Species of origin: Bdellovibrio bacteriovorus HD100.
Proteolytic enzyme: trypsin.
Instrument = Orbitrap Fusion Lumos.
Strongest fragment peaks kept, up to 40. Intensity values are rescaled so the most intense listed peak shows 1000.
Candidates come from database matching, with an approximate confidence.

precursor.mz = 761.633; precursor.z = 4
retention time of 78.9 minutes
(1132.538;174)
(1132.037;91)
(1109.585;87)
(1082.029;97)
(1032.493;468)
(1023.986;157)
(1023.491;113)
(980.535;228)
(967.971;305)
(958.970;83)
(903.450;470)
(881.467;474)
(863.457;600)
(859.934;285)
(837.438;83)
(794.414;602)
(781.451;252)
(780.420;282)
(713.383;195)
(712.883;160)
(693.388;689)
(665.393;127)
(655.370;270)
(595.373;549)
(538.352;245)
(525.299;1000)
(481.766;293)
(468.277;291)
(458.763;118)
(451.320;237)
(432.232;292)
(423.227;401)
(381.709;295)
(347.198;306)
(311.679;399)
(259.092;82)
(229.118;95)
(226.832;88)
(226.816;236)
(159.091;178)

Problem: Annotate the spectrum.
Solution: 451.32 is y1 +K[+304.2071], 538.35 is y2 +S, 595.37 is y3 +G, 781.45 is y4 +W, 655.37 is y8(2+), 712.88 is y9(2+) +D, 794.41 is y10(2+) +Y, 859.93 is y11(2+) +M, 903.45 is y12(2+) +S, 967.97 is y13(2+) +E, 1032.49 is y14(2+) +E, 1082.03 is y15(2+) +V, 468.28 is b1 +[+304.2071]-Y, 525.30 is b2 +G, 693.39 is b4 +PA, 780.42 is b5 +S, 881.47 is b6 +T, 980.54 is b7 +V, 1109.59 is b8 +E, 1132.04 is b17(2+), 958.97 is y13-H2O(2+), 1023.49 is y14-H2O(2+), 1023.99 is y14-NH3(2+), 863.46 is b6-H2O, 665.39 is a4, 229.12 is int(VE), 259.09 is int(EE), 159.09 is Imm-W, 713.38 is y9(2+) M+1, 1132.54 is b17(2+) M+1

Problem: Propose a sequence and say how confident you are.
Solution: [+304.2071]-YGPASTVEESMYDRPFQWGSK[+304.2071], 99%